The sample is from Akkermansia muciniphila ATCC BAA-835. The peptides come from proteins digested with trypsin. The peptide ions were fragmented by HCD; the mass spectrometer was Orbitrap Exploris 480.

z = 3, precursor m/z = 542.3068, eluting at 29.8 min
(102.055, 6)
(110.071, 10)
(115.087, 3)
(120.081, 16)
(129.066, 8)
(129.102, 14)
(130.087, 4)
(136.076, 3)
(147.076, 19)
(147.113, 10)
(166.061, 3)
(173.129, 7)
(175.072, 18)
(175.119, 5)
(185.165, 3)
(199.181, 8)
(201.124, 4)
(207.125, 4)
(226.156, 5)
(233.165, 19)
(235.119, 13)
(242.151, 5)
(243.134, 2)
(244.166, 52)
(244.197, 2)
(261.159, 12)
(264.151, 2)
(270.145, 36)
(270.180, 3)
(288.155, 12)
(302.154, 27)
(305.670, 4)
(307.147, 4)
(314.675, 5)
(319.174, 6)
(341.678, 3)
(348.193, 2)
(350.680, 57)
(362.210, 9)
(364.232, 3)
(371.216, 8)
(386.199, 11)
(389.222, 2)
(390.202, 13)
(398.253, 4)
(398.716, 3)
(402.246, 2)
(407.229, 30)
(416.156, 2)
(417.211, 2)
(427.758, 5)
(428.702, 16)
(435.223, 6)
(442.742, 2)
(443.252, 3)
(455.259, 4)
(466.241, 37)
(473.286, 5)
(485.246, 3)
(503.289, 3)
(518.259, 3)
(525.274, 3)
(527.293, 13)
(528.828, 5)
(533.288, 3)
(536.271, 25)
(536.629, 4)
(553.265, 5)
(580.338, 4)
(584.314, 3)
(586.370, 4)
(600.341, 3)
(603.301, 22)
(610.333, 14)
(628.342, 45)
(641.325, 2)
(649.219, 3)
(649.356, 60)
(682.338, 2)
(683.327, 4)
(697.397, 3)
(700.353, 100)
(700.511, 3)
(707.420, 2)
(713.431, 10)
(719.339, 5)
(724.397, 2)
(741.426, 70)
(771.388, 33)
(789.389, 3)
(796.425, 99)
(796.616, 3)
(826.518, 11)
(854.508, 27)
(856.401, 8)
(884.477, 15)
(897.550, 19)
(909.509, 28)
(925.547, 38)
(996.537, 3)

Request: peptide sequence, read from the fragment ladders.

For precursor m/z 542.3068 and charge 3+: neutral mass 1623.899 Da.

Starting from water plus a proton (19.018), the y series reads from the C-terminus:
y1 175.119: +156.101 = R
y3 319.174: +144.055 = a gap consistent with G + S
y4 466.241: +147.067 = F
y5 603.301: +137.060 = H
y6 700.353: +97.052 = P
y7 771.388: +71.035 = A
y8 884.477: +113.089 = L/I
The whole peptide (MH+) lies 740.43 above the last y ion, matching a gap, not read here

From the N-terminus, the b series, with one proton (1.007) as its origin:
b? 398.253: +397.246 = a gap, not read here
b? 527.293: +129.040 = E
b? 628.342: +101.049 = T
b? 741.426: +113.084 = L/I
b? 854.508: +113.082 = L/I
b? 925.547: +71.039 = A

The steps fix <gap 397.246>ETLLAPHF<gap 144.055>R, where a mass stands for residues that they leave open. Mass does not tell L from I, so L stands for either.

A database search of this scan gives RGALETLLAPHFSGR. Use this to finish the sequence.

- RGAL: calculated 397.244, observed 397.246
- SG: calculated 144.053, observed 144.055
Total: 1623.885 Da calculated, 1623.899 Da from the precursor.

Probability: 90%
Peak labels: imm. E 102.06, imm. H 110.07, imm. F 120.08, internal-GA 129.07, y1 175.12, internal-PH-CO 207.13, internal-PH 235.12, internal-GAL 242.15, internal-LE 243.13, b5++ 264.15, y5++ 302.15, b6-H2O++ 305.67, b6++ 314.68, y3 319.17, y6-H2O++ 341.68, y6++ 350.68, b7-H2O++ 362.21, b7++ 371.22, y7++ 386.20, b4 398.25, b8++ 427.76, y8++ 442.74, y4 466.24, b10-NH3++ 503.29, b5 527.29, p-NH3+++ 536.63, b11++ 580.34, y5 603.30, b6-H2O 610.33, b6 628.34, y6-H2O 682.34, y6-NH3 683.33, y6 700.35, a7 713.43, b7-NH3 724.40, b7 741.43, y7 771.39, a8 826.52, b8 854.51, y8 884.48, a9 897.55, b9 925.55
Likely interfering peptide: SSLFIEYPK/2 at m/z 542.29, with y1 147.11, b2 175.07, y2 244.17, b3 288.16, y3 407.23, b4 435.22, y4 536.27, y5 649.36, y6 796.43, y7 909.51, y8 996.54